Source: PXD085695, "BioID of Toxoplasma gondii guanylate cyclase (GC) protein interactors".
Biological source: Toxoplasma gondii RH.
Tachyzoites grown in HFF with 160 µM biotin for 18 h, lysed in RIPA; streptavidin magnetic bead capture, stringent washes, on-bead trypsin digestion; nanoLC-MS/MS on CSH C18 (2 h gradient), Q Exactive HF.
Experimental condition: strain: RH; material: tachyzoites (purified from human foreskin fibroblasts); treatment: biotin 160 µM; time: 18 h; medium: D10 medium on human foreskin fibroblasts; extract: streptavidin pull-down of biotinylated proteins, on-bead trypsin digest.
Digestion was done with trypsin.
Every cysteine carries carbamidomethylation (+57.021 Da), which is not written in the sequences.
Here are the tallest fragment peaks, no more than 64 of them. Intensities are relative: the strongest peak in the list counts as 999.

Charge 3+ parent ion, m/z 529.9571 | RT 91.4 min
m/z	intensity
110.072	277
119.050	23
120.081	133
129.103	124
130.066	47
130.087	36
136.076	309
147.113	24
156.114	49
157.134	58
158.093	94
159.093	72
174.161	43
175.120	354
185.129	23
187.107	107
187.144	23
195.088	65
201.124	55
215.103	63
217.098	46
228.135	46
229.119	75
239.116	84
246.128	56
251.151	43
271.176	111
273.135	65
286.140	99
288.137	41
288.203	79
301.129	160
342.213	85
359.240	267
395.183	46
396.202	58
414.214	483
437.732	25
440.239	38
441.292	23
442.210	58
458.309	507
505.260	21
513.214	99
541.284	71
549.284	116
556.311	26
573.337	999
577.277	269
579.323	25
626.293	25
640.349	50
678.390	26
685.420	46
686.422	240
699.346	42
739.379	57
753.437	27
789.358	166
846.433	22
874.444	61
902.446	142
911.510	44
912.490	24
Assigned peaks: 175.120 (y1 +R), 288.203 (y2 +L), 359.240 (y3 +A), 458.309 (y4 +V), 573.337 (y5 +D), 686.422 (y6 +I), 414.214 (b3 +YLH), 577.277 (b4 +Y), 789.358 (b6 +PD), 395.183 (b6^2), 902.446 (b7 +I), 158.093 (y1-17), 271.176 (y2-17), 342.213 (y3-17), 556.311 (y5-17), 396.202 (b3-18), 549.284 (a4), 874.444 (a7), 157.134 (AL-28 internal), 185.129 (AL internal), 187.107 (DV-28 internal), 201.124 (DI-28 internal), 215.103 (DV internal), 229.119 (DI internal), 251.151 (LH internal), 273.135 (HY-28 internal), 286.140 (DVA internal), 301.129 (HY internal), 513.214 (HYPD internal), 110.072 (imm H), 136.076 (imm Y)
Call: YLHYPDIIDVALR (98%)
Theoretical neutral mass: 1586.8457 Da
Backbone bonds with an ion: 9 of 12
Source protein: pyruvate carboxylase (BN1205_032410, V4YQK1)
Neutral mass: 1586.849 Da
Residues the ladder does not order: Y1-H3, P5-D6